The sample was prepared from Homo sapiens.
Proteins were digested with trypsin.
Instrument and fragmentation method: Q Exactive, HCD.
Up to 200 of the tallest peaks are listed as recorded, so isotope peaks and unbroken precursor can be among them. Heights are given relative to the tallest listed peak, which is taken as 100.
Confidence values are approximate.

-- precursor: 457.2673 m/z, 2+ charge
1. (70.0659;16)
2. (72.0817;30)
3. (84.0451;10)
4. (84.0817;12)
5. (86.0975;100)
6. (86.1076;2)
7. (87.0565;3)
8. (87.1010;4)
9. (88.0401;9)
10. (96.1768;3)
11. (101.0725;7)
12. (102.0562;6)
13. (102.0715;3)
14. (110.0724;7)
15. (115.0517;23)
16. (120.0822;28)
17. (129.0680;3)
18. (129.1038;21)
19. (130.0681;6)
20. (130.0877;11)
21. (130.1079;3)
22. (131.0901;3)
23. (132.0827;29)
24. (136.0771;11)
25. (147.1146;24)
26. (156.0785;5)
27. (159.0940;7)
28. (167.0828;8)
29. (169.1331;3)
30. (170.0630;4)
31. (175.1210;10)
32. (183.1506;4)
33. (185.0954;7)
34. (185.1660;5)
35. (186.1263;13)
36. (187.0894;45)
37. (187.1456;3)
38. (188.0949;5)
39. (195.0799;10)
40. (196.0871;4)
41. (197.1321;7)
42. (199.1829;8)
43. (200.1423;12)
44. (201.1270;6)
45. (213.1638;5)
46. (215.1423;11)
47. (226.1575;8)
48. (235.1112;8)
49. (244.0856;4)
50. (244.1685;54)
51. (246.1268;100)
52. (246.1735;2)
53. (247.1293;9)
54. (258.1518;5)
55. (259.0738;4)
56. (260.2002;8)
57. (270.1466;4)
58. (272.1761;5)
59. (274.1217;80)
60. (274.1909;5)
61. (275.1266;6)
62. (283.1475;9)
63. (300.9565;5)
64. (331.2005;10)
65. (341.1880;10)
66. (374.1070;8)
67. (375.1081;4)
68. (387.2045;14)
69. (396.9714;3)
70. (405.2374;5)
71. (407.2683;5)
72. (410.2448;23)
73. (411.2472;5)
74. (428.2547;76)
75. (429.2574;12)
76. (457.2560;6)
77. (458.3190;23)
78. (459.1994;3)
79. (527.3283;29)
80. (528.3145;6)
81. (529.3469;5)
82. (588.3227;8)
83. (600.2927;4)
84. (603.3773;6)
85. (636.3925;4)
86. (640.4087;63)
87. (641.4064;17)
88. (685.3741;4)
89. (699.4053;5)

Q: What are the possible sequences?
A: SWLVPSPK
Certainty: confident

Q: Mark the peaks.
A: 70.07 -> imm. P | 72.08 -> imm. V | 84.08 -> imm. K-NH3 | 86.10 -> imm. L/I | 87.10 -> imm. L/I iso1 | 129.10 -> y1-H2O | 130.09 -> y1-NH3 | 130.11 -> y1-H2O iso1 | 131.09 -> y1-NH3 iso1 | 147.11 -> y1 | 159.09 -> imm. W | 167.08 -> int. PS-H2O | 185.10 -> int. PS | 185.17 -> int. LV-CO | 197.13 -> int. VP | 213.16 -> int. LV | 226.16 -> y2-H2O | 244.17 -> y2 | 246.13 -> a2 | 247.13 -> a2 iso1 | 274.12 -> b2 | 275.13 -> b2 iso1 | 331.20 -> y3 | 387.20 -> b3 | 405.24 -> y7-NH3 2+ | 410.24 -> y4-H2O | 411.25 -> y4-H2O iso1 | 428.25 -> y4 | 429.26 -> y4 iso1 | 527.33 -> y5 | 640.41 -> y6 | 641.41 -> y6 iso1

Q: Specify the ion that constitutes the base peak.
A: Ion: a2. m/z: 246.1268. Corresponds to the first 2 residues (SW), charge 1+, minus CO.

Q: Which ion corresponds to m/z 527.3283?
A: That peak, m/z 527.3283, is y5: the last 5 residues (VPSPK), charge 1+.